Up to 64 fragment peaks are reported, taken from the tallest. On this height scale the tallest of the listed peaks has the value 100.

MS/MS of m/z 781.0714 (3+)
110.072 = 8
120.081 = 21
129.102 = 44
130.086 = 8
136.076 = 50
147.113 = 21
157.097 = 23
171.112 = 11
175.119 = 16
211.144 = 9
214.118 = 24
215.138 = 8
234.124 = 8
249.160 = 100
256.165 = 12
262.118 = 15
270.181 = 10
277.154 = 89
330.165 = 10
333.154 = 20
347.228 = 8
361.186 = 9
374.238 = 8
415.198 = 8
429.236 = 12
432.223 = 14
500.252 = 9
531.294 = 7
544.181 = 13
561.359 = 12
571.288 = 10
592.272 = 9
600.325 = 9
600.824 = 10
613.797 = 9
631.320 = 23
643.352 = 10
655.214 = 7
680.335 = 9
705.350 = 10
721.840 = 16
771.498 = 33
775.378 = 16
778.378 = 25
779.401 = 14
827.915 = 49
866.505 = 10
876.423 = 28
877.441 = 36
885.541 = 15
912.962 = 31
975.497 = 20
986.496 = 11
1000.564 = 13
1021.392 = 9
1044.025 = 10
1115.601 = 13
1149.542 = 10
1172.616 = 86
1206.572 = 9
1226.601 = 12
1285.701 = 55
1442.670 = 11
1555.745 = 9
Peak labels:
  110.072 imm H
  120.081 imm F
  129.102 a2
  130.086 y1-NH3
  147.113 y1
  157.097 b2
  171.112 int(AV)
  214.118 int(VN)
  215.138 int(IT)
  234.124 int(NF-CO)
  256.165 b3
  262.118 int(NF)
  270.181 int(AVV)
  330.165 int(ITD)
  333.154 int(NFA)
  361.186 int(VNF)
  374.238 y4
  429.236 int(VITD)
  432.223 int(VNFA)
  500.252 b5-NH3
  571.288 b6-NH3
  613.797 y12++
  631.320 y6
  721.840 y14++
  775.378 y8
  778.378 y15++
  827.915 y16++
  876.423 y9
  877.441 y17++
  912.962 y18++
  975.497 y10
  986.496 y19++
  1000.564 b10
  1115.601 b11
  1172.616 b12
  1226.601 y12
  1442.670 y14
  1555.745 y15
Best match: GVVNFAVVITDGH[Carbamidomethyl]VTGSPC[Carbamidomethyl]GGIK
How sure: 70%
Measured neutral mass: 2340.192 Da

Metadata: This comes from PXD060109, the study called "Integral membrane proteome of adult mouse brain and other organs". Species sampled: Mus musculus. The sample: genotype: wild type; material: bladder; extract: integral membrane fraction (carbonate-extracted); time: adult. Digestion: trypsin.